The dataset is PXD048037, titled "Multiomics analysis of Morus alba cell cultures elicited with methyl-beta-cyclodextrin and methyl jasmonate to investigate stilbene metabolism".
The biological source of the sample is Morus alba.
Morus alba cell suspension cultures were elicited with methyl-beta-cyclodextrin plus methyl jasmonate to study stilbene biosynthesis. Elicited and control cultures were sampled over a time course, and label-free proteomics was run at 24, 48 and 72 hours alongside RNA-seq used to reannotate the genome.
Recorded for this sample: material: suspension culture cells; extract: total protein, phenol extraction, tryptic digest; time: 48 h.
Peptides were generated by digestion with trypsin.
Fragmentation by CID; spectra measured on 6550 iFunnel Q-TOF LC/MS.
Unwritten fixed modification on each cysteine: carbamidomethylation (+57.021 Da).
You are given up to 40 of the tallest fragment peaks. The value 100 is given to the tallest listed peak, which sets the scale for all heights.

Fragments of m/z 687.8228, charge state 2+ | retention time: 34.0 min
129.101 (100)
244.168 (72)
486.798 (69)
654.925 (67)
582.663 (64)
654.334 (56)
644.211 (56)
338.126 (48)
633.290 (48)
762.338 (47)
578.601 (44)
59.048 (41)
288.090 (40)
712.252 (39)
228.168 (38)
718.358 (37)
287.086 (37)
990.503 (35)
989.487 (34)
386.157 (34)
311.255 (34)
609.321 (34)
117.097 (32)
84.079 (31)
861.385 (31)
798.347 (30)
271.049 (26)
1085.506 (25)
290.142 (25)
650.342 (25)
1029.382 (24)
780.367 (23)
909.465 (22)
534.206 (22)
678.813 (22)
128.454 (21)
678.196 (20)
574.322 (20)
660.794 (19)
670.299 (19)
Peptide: [Formyl]-EEVKVEVEDDR (likely, 80%)
Fragment ions:
129.101 (100) = n/a
244.168 (72) = n/a
486.798 (69) = n/a
654.925 (67) = n/a
582.663 (64) = n/a
654.334 (56) = n/a
644.211 (56) = n/a
338.126 (48) = n/a
633.290 (48) = y5
762.338 (47) = y6
578.601 (44) = n/a
59.048 (41) = n/a
288.090 (40) = n/a
712.252 (39) = n/a
228.168 (38) = n/a
718.358 (37) = n/a
287.086 (37) = b2
990.503 (35) = n/a
989.487 (34) = y8
386.157 (34) = b3
311.255 (34) = n/a
609.321 (34) = n/a
117.097 (32) = n/a
84.079 (31) = n/a
861.385 (31) = y7
798.347 (30) = n/a
271.049 (26) = n/a
1085.506 (25) = b9
290.142 (25) = y2
650.342 (25) = n/a
1029.382 (24) = n/a
780.367 (23) = n/a
909.465 (22) = n/a
534.206 (22) = y4
678.813 (22) = parent-H2O(2+)
128.454 (21) = n/a
678.196 (20) = n/a
574.322 (20) = n/a
660.794 (19) = n/a
670.299 (19) = n/a